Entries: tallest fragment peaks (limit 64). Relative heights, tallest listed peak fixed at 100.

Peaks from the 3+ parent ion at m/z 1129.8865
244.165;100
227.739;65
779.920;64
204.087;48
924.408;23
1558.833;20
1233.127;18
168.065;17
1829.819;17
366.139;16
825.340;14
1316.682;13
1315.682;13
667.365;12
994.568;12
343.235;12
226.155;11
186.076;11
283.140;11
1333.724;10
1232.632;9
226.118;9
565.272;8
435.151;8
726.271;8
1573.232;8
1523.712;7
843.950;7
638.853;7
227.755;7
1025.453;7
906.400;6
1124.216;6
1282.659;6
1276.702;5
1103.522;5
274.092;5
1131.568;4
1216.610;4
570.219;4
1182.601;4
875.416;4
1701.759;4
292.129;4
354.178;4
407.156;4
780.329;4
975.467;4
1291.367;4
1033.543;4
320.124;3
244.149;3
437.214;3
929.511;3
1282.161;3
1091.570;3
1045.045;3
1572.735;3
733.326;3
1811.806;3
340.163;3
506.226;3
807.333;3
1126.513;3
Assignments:
QP internal	226.118
y2-H2O	226.155
y2	244.165
PQG internal	283.140
a3	292.129
b3	320.124
QGPG internal	340.163
y3	343.235
QPQ internal	354.178
a4	407.156
b4	435.151
PQGPG internal	437.214
DYQV internal	506.226
PQGPGQ internal	565.272
y12²⁺	638.853
y13²⁺	667.365
b6	726.271
y15²⁺	779.920
b7-H2O	807.333
b7	825.340
y16²⁺	843.950
b8-H2O	906.400
b8	924.408
y9	994.568
b9	1025.453
precursor-NH3³⁺	1124.216
b10	1126.513
y23²⁺	1131.568
y25²⁺	1232.632
y25²⁺ isotope	1233.127
y12	1276.702
y26²⁺	1282.161
y26²⁺ isotope	1282.659
y13	1333.724
y15	1558.833
b17	1701.759
b18-H2O	1811.806
b18	1829.819
Peptide candidates:
1) FGDDYQVVTTSSSGSGLQPQGPGQGPQQQLVPK: 90%
Modified residues: none
Elemental formula: C146H227N41O52
Intensity explained: 63%
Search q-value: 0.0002

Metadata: Proteolysis: trypsin. Fragment ions were generated by HCD.